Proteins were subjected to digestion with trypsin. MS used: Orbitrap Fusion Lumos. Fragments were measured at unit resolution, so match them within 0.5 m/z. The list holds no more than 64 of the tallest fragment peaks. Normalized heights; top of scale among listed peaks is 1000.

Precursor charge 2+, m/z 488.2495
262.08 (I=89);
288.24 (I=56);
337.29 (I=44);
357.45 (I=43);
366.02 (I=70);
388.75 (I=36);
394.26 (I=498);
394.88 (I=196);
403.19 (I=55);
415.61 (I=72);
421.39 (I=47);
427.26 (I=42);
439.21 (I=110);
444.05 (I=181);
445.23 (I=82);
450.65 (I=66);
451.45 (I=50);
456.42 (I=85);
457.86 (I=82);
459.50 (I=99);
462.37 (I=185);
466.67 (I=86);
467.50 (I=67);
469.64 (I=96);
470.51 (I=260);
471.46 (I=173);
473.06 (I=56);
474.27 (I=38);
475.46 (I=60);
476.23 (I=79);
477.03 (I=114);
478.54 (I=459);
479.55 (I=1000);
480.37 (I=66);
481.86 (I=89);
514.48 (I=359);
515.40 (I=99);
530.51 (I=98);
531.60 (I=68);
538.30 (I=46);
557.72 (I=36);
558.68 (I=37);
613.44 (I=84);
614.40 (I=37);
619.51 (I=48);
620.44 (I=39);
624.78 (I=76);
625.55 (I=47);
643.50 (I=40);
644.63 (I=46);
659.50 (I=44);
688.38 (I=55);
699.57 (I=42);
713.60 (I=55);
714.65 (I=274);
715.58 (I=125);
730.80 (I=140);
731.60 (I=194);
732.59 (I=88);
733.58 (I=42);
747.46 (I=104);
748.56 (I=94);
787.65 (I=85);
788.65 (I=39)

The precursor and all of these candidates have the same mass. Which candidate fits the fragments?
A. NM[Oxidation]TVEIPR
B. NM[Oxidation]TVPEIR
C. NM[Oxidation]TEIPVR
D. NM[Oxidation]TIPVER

The answer is B.

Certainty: fairly high
Peak labels:
262.08 → b2+
288.24 → y2+
462.37 → b4+
479.55 → precursor-H2O++
514.48 → y4+
515.40 → y4+ M+1
613.44 → y5+
614.40 → y5+ M+1
688.38 → b6+
714.65 → y6+
715.58 → y6+ M+1